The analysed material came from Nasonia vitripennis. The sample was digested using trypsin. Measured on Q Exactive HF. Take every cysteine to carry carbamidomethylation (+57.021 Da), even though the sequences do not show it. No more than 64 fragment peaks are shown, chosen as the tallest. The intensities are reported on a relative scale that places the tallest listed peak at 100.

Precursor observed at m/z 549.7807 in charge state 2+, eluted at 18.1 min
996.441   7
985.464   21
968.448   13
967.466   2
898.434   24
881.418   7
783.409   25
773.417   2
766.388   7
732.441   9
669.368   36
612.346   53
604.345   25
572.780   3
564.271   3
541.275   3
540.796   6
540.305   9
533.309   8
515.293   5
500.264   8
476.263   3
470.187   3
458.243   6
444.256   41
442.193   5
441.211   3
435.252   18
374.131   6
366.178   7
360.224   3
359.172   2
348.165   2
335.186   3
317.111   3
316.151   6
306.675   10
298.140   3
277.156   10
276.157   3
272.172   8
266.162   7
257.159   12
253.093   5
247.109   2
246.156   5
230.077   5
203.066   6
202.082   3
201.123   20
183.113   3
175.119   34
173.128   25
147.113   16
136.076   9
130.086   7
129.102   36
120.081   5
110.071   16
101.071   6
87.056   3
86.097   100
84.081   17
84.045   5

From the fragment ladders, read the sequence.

The precursor appears at m/z 549.7807 with charge 2+; its neutral mass is 1097.547 Da.

y series (read from the C-terminus; start 19.018, water plus a proton):
y1 175.119: +156.101 = R
y2 246.156: +71.037 = A
y4 444.256: +198.100 = tentatively P + T, order unknown
y5 515.293: +71.037 = A
y6 612.346: +97.053 = P
y7 669.368: +57.022 = G
y8 783.409: +114.041 = N
y9 898.434: +115.025 = D
y10 985.464: +87.030 = S
How far from the last y ion to MH+? 113.09 = L/I

For the b series, read from the N-terminus and start from a proton (1.007):
b2 201.123: +200.116 = tentatively L/I + S, or T + V, order unknown
b3 316.151: +115.028 = D

Reading, N- to C-terminus: LSDNGPA<gap 198.100>AR (unresolved stretches are given as masses). I and L are not distinguished.

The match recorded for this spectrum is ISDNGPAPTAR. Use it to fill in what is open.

- PT: calculated 198.100, observed 198.100
Its calculated mass is 1097.547 Da, and the precursor gives 1097.547.

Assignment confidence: near certain, 99%
Ions assigned:
175.119,y1
246.156,y2
444.256,y4
515.293,y5
612.346,y6
306.675,y6++
669.368,y7
335.186,y7++
783.409,y8
898.434,y9
985.464,y10
201.123,b2
316.151,b3
766.388,y8-NH3
881.418,y9-NH3
441.211,y9-NH3++
967.466,y10-H2O
968.448,y10-NH3
183.113,b2-H2O
298.140,b3-H2O
470.187,b5-NH3
173.128,a2
202.082,int DN-CO
203.066,int SD
230.077,int DN
317.111,int SDN
374.131,int SDNG
86.097,L/I immonium
87.056,N immonium